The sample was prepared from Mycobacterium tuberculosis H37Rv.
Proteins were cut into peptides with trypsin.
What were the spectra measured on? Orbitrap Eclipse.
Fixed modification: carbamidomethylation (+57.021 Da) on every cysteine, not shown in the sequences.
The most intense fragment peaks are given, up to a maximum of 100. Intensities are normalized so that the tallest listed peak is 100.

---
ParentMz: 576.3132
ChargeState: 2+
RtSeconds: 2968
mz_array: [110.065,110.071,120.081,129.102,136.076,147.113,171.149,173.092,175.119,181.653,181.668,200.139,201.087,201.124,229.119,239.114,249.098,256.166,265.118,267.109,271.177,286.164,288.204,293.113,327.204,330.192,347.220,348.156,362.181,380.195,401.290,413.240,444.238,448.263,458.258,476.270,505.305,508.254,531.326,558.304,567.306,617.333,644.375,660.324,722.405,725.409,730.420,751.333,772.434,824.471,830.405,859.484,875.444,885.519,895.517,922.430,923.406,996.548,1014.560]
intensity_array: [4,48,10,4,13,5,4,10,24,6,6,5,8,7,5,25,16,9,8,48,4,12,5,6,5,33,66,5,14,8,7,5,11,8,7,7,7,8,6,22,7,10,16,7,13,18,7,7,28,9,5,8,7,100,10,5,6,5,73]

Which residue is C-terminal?
R, that is, arginine.

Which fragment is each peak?
175.119 = y1 | 288.204 = y2 | 401.290 = y3 | 644.375 = y5 | 772.434 = y6 | 885.519 = y7 | 1014.560 = y8 | 267.109 = b2 | 380.195 = b3 | 508.254 = b4 | 751.333 = b6 | 271.177 = y2-NH3 | 996.548 = y8-H2O | 249.098 = b2-H2O | 362.181 = b3-H2O | 239.114 = a2 | 567.306 = precursor-H2O^2+ | 110.071 = Imm-H

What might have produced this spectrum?
HELQNEILR
Probability: 99%

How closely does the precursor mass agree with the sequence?
From the calculated m/z, 576.3120, an error of +2.1 ppm follows.

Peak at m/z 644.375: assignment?
That's y5 at m/z 644.375, in other words the last 5 residues (NEILR), charge 1+.

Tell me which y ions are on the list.
y1, y2, y3, y5, y6, y7 and y8.